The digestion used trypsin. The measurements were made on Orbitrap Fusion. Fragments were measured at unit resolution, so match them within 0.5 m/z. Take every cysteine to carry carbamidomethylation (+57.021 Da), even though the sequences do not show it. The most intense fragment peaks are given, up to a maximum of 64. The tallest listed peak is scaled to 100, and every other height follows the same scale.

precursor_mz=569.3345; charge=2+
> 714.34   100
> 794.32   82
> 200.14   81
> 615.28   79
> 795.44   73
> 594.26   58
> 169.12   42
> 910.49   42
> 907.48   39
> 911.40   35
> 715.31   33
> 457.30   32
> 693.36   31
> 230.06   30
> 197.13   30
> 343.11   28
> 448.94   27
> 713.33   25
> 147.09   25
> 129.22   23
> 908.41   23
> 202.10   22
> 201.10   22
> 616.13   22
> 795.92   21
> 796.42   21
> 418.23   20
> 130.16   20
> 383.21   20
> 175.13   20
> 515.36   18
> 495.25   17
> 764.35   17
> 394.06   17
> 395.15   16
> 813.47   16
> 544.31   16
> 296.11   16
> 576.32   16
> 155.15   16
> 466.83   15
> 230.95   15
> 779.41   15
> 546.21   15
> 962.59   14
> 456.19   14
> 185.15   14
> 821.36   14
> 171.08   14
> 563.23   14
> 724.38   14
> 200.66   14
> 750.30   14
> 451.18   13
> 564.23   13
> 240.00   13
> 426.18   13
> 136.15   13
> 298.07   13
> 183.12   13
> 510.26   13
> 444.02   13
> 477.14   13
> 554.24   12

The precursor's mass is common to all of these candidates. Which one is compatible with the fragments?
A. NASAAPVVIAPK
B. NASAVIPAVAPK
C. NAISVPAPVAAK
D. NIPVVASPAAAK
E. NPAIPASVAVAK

Best fit: D
b and y ions that find a matching peak: 3 for A, 4 for B, 3 for C, 9 for D and 4 for E.

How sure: 99%
Fragment matches: 147.09 = y1 | 457.30 = y5 | 544.31 = y6 | 615.28 = y7 | 714.34 = y8 | 813.47 = y9 | 910.49 = y10 | 594.26 = b6 | 343.11 = y4-NH3 | 576.32 = b6-H2O | 200.14 = a2 | 495.25 = a5 | 616.13 = y7+i | 715.31 = y8+i